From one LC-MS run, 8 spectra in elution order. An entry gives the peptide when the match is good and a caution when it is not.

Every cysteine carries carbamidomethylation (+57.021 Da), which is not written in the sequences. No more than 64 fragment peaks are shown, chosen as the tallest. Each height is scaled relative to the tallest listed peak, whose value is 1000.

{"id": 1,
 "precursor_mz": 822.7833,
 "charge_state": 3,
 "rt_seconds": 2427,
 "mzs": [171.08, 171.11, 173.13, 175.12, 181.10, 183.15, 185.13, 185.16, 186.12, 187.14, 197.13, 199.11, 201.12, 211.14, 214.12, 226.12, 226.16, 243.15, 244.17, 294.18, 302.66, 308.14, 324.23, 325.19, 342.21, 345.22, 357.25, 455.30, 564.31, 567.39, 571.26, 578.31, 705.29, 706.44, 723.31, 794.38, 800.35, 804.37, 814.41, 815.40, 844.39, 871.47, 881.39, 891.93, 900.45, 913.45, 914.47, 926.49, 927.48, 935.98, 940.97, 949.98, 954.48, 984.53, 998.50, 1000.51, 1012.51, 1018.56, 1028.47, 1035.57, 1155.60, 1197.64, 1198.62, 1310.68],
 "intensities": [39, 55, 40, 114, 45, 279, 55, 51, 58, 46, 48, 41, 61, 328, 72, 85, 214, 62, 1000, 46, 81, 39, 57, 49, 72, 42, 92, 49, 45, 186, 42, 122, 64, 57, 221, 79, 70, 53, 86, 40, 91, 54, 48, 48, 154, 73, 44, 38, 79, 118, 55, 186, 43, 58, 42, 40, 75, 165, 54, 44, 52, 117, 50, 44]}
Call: KNVISETVFHITEEDGVPIIPK isolated at M+1 (very strong)
Ions assigned:
173.13: internal IS-CO
183.15: internal PI-CO
186.12: internal NV-CO
197.13: internal VP
201.12: internal IS
211.14: internal PI
214.12: internal NV
226.12: b2-NH3
226.16: y2-H2O
243.15: b2
244.17: y2
324.23: internal PII
325.19: b3-NH3
342.21: b3
357.25: y3
455.30: b4
567.39: y5
578.31: b10^2+
706.44: y7-NH3
814.41: b14^2+
871.47: b8
891.93: b16-NH3^2+
900.45: b16^2+
940.97: b17-H2O^2+
949.98: b17^2+
998.50: b18^2+
1018.56: b9
1155.60: b10
1197.64: y11

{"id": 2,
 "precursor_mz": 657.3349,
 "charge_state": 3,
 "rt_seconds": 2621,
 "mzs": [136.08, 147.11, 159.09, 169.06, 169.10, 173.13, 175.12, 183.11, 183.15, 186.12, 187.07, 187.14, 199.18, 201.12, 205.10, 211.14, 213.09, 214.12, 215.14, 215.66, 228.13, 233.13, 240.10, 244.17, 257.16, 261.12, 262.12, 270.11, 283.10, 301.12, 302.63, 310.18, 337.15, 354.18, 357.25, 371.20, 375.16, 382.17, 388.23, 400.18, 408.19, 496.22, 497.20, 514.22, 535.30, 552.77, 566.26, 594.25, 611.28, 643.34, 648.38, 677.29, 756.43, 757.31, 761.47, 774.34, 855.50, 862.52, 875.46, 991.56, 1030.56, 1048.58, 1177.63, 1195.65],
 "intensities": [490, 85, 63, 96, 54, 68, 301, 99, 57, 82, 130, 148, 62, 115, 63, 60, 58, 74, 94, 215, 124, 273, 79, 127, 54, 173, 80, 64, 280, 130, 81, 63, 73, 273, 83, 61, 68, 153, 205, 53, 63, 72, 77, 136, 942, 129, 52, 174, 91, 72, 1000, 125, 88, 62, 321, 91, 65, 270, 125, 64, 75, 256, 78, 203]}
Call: EGNVNPYFGETLIFNVR isolated at M+1 (very strong)
Ions assigned:
136.08: imm Y
169.06: b2-H2O
175.12: y1
186.12: internal NV-CO
187.07: b2
187.14: internal TL-CO
205.10: internal FG
214.12: internal NV
215.14: internal TL
233.13: internal PY-CO
257.16: y2-NH3
261.12: internal PY
262.12: internal FN
283.10: b3-H2O
301.12: b3
371.20: y3-NH3
375.16: internal NPY
382.17: b4-H2O
388.23: y3
400.18: b4
408.19: internal PYF
496.22: b5-H2O
497.20: b5-NH3
514.22: b5
535.30: y4
594.25: b6-NH3
611.28: b6
648.38: y5
757.31: b7-NH3
761.47: y6
774.34: b7
862.52: y7
991.56: y8
1030.56: y9-H2O
1048.58: y9
1177.63: y10-H2O
1195.65: y10

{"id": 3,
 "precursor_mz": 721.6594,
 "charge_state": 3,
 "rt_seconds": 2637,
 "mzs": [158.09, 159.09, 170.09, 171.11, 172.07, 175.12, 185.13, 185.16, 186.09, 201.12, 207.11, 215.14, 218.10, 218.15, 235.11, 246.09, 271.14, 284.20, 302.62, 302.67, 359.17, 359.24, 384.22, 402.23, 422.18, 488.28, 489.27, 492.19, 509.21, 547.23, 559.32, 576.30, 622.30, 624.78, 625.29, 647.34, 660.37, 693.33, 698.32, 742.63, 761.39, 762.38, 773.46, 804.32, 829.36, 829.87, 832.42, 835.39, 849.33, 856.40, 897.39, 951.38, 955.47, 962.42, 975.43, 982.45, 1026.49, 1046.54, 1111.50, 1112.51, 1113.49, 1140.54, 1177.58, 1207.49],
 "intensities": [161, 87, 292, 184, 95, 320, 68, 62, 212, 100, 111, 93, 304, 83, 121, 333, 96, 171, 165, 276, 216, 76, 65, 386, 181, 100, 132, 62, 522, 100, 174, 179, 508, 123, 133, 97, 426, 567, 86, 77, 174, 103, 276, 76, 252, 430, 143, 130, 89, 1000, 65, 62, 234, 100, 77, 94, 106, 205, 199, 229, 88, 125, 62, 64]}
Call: NMLTDDNFANAVYALSSCR isolated at M+1 (very strong)
Ions assigned:
158.09: y1-NH3
171.11: internal AV
175.12: y1
185.13: internal AL
186.09: internal AN
201.12: internal LS
207.11: internal YA-CO
215.14: internal LT
218.10: a2
235.11: internal YA
246.09: b2
359.17: b3
422.18: y3
492.19: y4-NH3
509.21: y4
622.30: y5
693.33: y6
804.32: b7
856.40: y7
951.38: b8
955.47: y8
1026.49: y9
1140.54: y10
1207.49: b11

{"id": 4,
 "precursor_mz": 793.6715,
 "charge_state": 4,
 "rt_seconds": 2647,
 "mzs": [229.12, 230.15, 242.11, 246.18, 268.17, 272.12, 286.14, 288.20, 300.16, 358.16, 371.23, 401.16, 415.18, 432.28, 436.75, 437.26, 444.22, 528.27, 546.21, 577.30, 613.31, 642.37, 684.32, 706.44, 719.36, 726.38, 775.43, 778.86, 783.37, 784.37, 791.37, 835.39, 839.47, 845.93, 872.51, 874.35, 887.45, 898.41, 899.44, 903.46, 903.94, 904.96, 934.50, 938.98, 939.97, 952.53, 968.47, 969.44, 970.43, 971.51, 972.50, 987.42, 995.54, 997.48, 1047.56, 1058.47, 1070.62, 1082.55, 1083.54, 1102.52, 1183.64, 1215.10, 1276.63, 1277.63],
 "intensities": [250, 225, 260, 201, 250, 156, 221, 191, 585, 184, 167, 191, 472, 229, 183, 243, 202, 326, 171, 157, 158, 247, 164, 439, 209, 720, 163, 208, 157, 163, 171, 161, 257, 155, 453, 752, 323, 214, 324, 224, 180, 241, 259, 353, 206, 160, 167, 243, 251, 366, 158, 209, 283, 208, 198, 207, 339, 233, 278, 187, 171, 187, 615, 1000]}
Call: LADVTKNPENVLADADSQNKIAELFEVVK isolated at M+1 (moderate)
Ions assigned:
246.18: y2
300.16: b3
839.47: b8
903.46: y16^2+
938.98: y17^2+
995.54: y18^2+
1082.55: b10

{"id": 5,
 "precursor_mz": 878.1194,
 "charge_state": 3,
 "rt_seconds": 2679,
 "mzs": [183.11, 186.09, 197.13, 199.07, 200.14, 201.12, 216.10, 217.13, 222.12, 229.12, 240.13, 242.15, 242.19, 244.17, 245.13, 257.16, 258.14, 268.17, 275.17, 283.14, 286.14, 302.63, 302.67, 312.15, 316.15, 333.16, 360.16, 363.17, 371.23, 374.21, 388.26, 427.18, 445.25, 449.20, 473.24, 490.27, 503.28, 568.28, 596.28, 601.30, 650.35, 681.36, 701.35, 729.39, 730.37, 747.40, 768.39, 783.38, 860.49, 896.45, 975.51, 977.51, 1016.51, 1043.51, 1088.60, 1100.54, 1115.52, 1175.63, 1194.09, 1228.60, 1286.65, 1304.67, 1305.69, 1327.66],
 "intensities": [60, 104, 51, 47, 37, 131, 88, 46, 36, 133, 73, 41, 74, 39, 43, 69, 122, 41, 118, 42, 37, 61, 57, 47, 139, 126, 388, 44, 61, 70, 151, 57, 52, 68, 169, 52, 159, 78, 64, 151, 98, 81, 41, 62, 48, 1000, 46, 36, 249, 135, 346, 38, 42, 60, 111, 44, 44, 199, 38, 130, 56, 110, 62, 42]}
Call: IKEYFSQFGQVESLDLPFDLQK isolated at M+1 (very strong)
Ions assigned:
183.11: internal SL-H2O
186.09: internal GQ
201.12: internal SL
216.10: internal SQ
217.13: internal PF-CO
229.12: internal VE
242.15: internal LQ
242.19: b2
245.13: internal PF
257.16: y2-H2O
258.14: y2-NH3
275.17: y2
316.15: internal VES
333.16: internal QFG
360.16: internal PFD
363.17: internal FSQ
371.23: b3
374.21: y6^2+
388.26: y3
473.24: internal DLPF
503.28: y4
568.28: internal KEYF
601.30: internal PFDLQ
650.35: y5
681.36: b5
729.39: y6-H2O
747.40: y6
768.39: b6
860.49: y7
896.45: b7
975.51: y8
1043.51: b8
1088.60: y9
1100.54: b9
1175.63: y10
1228.60: b10
1304.67: y11

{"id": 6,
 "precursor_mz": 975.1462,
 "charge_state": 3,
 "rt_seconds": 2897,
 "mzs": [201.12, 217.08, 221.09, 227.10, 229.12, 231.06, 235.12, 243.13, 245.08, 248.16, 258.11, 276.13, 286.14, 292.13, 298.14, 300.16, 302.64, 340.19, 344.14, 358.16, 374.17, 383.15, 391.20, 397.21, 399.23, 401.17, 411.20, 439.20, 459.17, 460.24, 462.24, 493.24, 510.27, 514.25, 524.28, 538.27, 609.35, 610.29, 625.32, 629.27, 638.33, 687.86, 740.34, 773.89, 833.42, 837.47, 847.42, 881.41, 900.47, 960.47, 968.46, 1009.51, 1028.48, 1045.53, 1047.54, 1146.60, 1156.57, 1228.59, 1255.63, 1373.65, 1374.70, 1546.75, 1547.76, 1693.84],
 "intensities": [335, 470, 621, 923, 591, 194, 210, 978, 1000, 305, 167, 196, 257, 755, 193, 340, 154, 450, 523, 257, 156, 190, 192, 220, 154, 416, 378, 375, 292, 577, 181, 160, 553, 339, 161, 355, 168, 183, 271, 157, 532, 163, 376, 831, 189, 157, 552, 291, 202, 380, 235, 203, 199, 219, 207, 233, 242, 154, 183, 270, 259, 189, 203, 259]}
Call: YGAFVKPHFVEVGDFPELGLDDLDEI isolated at M+2 (very strong)
Ions assigned:
221.09: b2
243.13: y2-H2O
276.13: internal GAF
286.14: internal EVG
292.13: b3
300.16: internal ELG
340.19: internal PEL
344.14: internal LDD
358.16: y3-H2O
374.17: internal FPE
397.21: internal PELG
399.23: internal LGLD
401.17: internal EVGD
411.20: a4
439.20: b4
459.17: internal DDLD
524.28: b9^2+
538.27: b5
625.32: internal PELGLD
638.33: b11^2+
687.86: b12^2+
773.89: b14^2+
847.42: b15^2+
900.47: b8
960.47: b17^2+
1047.54: b9
1146.60: b10
1228.59: y11
1693.84: b15

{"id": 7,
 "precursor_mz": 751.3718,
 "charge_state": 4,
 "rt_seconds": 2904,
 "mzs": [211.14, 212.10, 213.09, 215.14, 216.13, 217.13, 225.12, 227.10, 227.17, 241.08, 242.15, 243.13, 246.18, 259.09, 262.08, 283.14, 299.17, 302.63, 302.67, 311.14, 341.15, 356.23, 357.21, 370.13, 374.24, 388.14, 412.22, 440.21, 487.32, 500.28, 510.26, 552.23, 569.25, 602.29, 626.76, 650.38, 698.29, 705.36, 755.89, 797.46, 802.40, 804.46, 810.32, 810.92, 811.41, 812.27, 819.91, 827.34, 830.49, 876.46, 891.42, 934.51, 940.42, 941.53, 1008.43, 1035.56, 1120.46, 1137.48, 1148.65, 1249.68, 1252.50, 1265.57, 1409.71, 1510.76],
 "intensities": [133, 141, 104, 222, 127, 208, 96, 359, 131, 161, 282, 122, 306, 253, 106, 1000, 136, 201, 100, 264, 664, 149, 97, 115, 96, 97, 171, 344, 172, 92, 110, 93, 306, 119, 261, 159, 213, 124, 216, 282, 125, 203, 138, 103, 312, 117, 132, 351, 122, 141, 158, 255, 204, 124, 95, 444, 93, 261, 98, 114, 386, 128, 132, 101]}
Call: FYPENVEEELIQTCTITHFYLQVK isolated at M+1 (very strong)
Ions assigned:
246.18: y2
283.14: a2
311.14: b2
341.15: internal PEN
356.23: y3-H2O
357.21: y3-NH3
370.13: internal EEE-H2O
374.24: y3
388.14: internal EEE
440.21: internal PENV
487.32: y4
569.25: internal PENVE
650.38: y5
698.29: internal PENVEE
705.36: y11^2+
755.89: y12^2+
797.46: y6
810.92: y13-H2O^2+
811.41: y13-NH3^2+
819.91: y13^2+
876.46: y14^2+
934.51: y7
1008.43: b8
1035.56: y8
1120.46: b9-NH3
1137.48: b9
1148.65: y9
1249.68: y10
1409.71: y11
1510.76: y12

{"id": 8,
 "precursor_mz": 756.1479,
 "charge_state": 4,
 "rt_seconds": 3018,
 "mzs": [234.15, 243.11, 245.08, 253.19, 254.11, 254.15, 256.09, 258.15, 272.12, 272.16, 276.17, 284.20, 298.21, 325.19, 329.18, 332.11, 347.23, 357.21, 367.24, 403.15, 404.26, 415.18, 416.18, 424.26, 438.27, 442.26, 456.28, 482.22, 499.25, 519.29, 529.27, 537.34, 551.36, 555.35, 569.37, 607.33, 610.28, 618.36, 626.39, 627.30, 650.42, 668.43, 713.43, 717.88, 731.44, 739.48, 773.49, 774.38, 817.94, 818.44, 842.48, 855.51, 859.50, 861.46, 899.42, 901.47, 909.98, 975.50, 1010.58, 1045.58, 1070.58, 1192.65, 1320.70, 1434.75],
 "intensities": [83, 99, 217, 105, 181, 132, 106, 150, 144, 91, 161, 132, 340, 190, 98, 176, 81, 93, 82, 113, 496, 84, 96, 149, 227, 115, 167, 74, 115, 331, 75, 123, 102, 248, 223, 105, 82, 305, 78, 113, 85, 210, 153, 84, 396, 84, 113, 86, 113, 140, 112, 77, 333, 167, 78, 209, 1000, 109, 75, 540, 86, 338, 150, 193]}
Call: LALLSAVASDEMPSSLNQFWQLVDKTR isolated at M+2 (very strong)
Ions assigned:
243.11: internal NQ
245.08: internal DE
254.11: internal PSS-H2O
254.15: internal LSA-H2O
258.15: internal SAV
272.12: internal PSS
272.16: internal LSA
276.17: y2
298.21: b3
329.18: internal SAVA
332.11: internal SDE
403.15: internal ASDE
404.26: y3
456.28: internal LVDK
499.25: internal PSSLN
519.29: y4
551.36: b6-H2O
569.37: b6
618.36: y5
650.42: b7-H2O
668.43: b7
713.43: y6-H2O
717.88: y11^2+
731.44: y6
817.94: y13^2+
818.44: y13^2+ iso1
842.48: y7-NH3
859.50: y7
861.46: y14^2+
901.47: y15-NH3^2+
909.98: y15^2+
975.50: y16^2+
1045.58: y8
1070.58: b11
1192.65: y9
1320.70: y10
1434.75: y11

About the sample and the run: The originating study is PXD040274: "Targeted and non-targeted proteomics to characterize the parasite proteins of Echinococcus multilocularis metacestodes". The sample analysed here came from Echinococcus multilocularis. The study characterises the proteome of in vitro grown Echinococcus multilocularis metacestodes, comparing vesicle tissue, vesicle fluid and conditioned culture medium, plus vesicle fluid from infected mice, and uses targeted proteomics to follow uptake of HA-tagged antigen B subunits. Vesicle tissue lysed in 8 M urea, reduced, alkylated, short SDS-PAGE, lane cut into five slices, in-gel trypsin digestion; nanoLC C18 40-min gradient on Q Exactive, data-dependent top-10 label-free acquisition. Sample conditions: material: metacestode vesicle tissue; method: nanoLC C18, Q Exactive, data-dependent label-free. Protease used: trypsin. Tandem mass spectra were obtained by HCD.